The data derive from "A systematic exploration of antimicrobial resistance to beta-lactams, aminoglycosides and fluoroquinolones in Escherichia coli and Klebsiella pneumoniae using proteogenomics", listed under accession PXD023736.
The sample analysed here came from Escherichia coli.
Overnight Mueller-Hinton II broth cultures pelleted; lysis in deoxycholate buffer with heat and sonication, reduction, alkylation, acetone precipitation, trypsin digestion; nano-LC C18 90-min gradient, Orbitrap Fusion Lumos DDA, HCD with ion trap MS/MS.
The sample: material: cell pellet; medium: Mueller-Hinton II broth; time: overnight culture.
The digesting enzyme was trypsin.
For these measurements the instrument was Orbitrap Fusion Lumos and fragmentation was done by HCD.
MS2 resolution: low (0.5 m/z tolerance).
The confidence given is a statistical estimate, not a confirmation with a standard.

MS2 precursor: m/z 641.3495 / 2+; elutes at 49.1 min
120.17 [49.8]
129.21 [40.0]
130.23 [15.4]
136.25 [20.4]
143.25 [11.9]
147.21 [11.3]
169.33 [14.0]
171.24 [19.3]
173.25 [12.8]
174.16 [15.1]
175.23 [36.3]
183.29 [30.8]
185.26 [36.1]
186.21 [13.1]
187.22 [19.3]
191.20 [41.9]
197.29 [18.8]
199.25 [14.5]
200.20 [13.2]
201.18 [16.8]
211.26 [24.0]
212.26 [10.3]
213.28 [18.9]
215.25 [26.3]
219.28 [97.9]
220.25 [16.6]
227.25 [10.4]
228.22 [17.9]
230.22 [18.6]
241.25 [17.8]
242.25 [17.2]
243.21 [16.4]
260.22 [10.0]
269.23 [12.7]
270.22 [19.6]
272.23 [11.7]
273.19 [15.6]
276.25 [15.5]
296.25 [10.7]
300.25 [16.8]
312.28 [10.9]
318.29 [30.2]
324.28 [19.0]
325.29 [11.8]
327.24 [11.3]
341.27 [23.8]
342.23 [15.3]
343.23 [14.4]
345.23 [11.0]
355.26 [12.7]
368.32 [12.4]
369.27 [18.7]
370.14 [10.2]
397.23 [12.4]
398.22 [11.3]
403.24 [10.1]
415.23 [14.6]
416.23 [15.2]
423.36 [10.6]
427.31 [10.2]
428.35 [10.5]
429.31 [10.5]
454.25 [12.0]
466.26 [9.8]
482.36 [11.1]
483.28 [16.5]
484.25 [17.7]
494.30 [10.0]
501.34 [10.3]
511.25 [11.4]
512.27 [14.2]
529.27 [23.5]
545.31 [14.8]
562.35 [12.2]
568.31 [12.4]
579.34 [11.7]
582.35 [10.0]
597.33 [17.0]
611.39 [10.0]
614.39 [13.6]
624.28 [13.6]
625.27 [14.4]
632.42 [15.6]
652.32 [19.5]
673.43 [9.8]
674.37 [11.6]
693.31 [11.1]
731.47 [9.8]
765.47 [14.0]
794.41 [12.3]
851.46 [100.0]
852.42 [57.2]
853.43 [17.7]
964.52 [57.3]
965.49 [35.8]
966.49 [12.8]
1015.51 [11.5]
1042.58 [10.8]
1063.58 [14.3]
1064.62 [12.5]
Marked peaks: 175.23: y1, 276.25: y2, 579.34: y4, 693.31: y5, 794.41: y6, 851.46: y7, 964.52: y8, 1063.58: y9, 219.28: b2, 318.29: b3, 201.18: b2-H2O, 300.25: b3-H2O, 191.20: a2, 632.42: precursor-H2O 2+, 852.42: y7 13C, 965.49: y8 13C
Putative peptide: FAVIGTNW[Trp->Kynurenin]ITR, 85%
Mods: oxidation to kynurenine on W8
Molecular formula: C59H92N16O16
Precursor mass error: -2.6 ppm
Bond coverage: 8 of 10
Protein match: Uncharacterized oxidoreductase YgjR (ygjR, P42599)
Observed mass: 1280.684 Da